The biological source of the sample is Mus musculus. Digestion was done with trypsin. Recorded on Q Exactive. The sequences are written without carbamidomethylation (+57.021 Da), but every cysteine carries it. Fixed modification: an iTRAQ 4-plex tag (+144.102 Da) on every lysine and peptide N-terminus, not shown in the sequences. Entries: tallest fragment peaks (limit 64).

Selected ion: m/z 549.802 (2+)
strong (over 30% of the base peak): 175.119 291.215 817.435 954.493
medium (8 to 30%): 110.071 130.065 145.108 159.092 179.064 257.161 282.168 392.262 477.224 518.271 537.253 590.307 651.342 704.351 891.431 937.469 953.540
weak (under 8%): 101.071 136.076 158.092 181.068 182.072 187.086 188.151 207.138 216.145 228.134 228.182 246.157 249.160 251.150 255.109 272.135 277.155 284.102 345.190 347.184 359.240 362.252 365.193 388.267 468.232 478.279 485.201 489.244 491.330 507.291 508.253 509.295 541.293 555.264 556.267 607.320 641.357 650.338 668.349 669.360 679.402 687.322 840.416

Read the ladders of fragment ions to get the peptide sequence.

For the precursor at m/z 549.802 in charge state 2+, the neutral mass is 1097.589 Da.

y series read C-terminus first; origin at water plus a proton (19.018):
y1 175.119: +156.101 = R
y(n) 477.224: +302.105 = an unread stretch
y(n) 590.307: +113.083 = L/I
y(n) 704.351: +114.044 = N
y(n) 817.435: +113.084 = L/I
From the last y ion to the whole peptide (MH+): 281.16 = H with the terminal +144.10

The b ladder begins at 1.007 (a proton) and is read from the N-terminus:
b1 282.168: +281.161 = H with the terminal +144.10
b3 509.295: +227.127 = a gap that may be A + R, or L/I + N, or Q + V (this step gives no order)
b5 679.402: +170.107 = a gap that may be A + V, or G + L/I (this step gives no order)
(MH+ - H2O) less the final b ion: 401.18 = an unread stretch

From b 679.402, y 477.224 and the neutral mass: 57.02 = G
From b 679.402, y 175.119 and the neutral mass: 245.08 = a gap that may be M + N (this step gives no order)

Sequence with mass gaps: HLNLG<245.08>R. L stands for leucine or isoleucine, which have the same mass.

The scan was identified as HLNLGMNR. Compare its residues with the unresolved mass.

MN accounts for the 245.08 gap (calc. 245.083).
Calculated mass 1097.589 Da; observed 1097.589 Da.

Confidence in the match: 0.99
Labelled peaks: 175.12 y_1 | 477.22 y_4 | 590.31 y_5 | 704.35 y_6 | 817.44 y_7 | 282.17 b_1 | 509.30 b_3 | 679.40 b_5 | 158.09 y_1-NH3 | 272.14 y_2-NH3 | 687.32 y_6-NH3 | 541.29 prec-NH3^2 | 110.07 imm H | 145.11 cleaved tag